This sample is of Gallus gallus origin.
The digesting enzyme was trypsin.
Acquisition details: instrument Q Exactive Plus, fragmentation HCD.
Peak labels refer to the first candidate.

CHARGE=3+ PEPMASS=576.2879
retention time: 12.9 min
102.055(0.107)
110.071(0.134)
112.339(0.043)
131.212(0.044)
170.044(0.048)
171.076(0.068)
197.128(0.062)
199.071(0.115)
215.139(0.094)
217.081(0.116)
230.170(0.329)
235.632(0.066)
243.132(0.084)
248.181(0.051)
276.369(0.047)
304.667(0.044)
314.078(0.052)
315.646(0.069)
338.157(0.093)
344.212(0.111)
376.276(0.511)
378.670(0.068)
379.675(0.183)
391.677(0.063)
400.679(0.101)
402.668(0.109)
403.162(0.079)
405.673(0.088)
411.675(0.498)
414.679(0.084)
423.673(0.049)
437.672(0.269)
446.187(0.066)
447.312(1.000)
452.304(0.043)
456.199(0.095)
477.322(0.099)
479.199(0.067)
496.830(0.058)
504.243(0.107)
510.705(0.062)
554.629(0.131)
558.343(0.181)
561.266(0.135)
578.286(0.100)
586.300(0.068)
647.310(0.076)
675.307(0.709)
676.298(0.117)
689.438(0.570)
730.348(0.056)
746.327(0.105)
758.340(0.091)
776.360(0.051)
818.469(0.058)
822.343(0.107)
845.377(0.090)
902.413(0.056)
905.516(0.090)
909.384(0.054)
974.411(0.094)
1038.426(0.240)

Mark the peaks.
376.276 [y1] | 447.312 [y2] | 689.438 [y4] | 905.516 [y6] | 344.212 [b1] | 504.243 [b2] | 561.266 [b3] | 675.307 [b4] | 822.343 [b5] | 909.384 [b6] | 1038.426 [b7] | 558.343 [y3-H2O] | 758.340 [b5-CH4SO] | 845.377 [b6-CH4SO] | 647.310 [a4] | 199.071 [int. SE-H2O] | 215.139 [int. EI-CO] | 217.081 [int. SE] | 243.132 [int. EI] | 102.055 [imm E] | 230.170 [whole tag]

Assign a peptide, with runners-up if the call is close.
(tmt)-NC(cam)GNM(ox)SEIEAK(tmt) (confidence 99%)

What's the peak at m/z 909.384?
The peak at m/z 909.384 comes from b6, that is, the first 6 residues (NCGNMS), charge 1+.

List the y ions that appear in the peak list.
y1, y2, y4 and y6.

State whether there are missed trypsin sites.
Zero.

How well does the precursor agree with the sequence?
Theoretical m/z = 576.2883, thus error = -0.7 ppm.